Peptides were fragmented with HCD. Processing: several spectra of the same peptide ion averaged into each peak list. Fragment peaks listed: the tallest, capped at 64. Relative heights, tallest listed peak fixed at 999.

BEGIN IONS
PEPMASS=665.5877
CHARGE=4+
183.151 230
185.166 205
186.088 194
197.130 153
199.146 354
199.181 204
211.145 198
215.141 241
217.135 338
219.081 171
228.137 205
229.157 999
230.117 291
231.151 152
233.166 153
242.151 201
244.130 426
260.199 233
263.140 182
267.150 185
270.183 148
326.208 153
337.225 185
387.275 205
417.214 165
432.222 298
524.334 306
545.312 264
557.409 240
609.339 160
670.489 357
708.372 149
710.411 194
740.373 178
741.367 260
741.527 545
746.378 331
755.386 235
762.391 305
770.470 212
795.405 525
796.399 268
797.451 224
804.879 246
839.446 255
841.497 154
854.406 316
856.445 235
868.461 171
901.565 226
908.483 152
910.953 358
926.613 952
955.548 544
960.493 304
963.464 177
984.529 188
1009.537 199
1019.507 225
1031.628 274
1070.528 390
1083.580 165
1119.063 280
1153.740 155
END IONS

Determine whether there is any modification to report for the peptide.
Yes, it is modified: a sodium ion in place of a proton on D15.

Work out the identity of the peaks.
387.275 [y3], 417.214 [internal PGYV], 524.334 [y4], 710.411 [y5], 740.373 [b6], 746.378 [y19³⁺], 762.391 [b13-NH3²⁺], 795.405 [y20³⁺], 797.451 [y6], 804.879 [y13²⁺], 839.446 [b7], 854.406 [y14²⁺], 868.461 [y7], 910.953 [y15²⁺], 960.493 [y16²⁺], 1070.528 [y18²⁺], 1119.063 [y19²⁺]

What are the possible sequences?
KFFPGYVLVQMVMNDASWHLVR + a sodium ion in place of a proton (+21.982 Da) (site open) (very high)

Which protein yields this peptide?
Transcription termination/antitermination protein NusG (nusG, P0AFG0), residues 63 to 84.

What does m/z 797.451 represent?
The annotation at m/z 797.451 is y6, which stands for the last 6 residues (SWHLVR), charge 1+.

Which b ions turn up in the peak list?
b6 and b7.